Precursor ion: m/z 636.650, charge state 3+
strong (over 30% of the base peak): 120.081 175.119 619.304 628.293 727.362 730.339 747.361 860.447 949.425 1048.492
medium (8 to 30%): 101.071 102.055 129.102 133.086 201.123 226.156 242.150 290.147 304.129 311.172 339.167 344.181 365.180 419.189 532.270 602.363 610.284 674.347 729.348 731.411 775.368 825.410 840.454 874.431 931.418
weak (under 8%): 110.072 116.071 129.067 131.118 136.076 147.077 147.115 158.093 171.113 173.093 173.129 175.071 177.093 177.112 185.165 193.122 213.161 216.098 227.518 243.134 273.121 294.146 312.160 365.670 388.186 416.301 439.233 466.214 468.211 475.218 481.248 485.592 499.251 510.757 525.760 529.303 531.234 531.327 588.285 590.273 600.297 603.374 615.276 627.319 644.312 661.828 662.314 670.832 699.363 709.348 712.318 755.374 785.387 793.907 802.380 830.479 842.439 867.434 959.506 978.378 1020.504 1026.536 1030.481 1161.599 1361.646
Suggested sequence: SSFPKDGTEVLQSIEDR, 0.99
Modifications: none
Intensity explained: 69%
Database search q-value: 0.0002
Protein: Succinate dehydrogenase [ubiquinone] iron-sulfur subunit, mitochondrial (SDH2, P21801)
Position in protein: 154-170
Taxon: Saccharomyces cerevisiae
Marked peaks: 619.304 y5, 747.361 y6, 949.425 b9, 120.081 immonium F, 628.293 int. PKDGTE, 860.447 y7, 1048.492 b10, 730.339 y6-NH3, 175.119 y1, 532.270 y4, 419.189 b4, 729.348 y6-H2O, 290.147 y2, 102.055 immonium E, 365.180 y6-H2O(2+), 304.129 b3-H2O, 101.071 immonium Q, 226.156 int. PK, 242.150 int. LQ, 931.418 b9-H2O, 201.123 int. SI, 959.506 y8, 175.071 b2, 802.380 b8-H2O, 793.907 y14(2+), 147.077 a2, 662.314 b6, 243.134 int. IE, 1361.646 y12, 173.129 int. SI-CO, 1161.599 b11, 273.121 y2-NH3, 499.251 int. PKDGT, 842.439 y7-H2O, 1030.481 b10-H2O, 294.146 a3, 158.093 y1-NH3, 185.165 int. VL-CO, 1020.504 a10, 475.218 b9(2+), 213.161 int. VL, 867.434 y15(2+), 644.312 b6-H2O, 365.670 y6-NH3(2+), 785.387 y14-NH3(2+), 466.214 b9-H2O(2+), 216.098 int. QS

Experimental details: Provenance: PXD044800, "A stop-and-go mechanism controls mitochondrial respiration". Sample: Saccharomyces cerevisiae. Experimental condition: material: mitochondria. Digestion: trypsin. These spectra were measured on Orbitrap Exploris 480.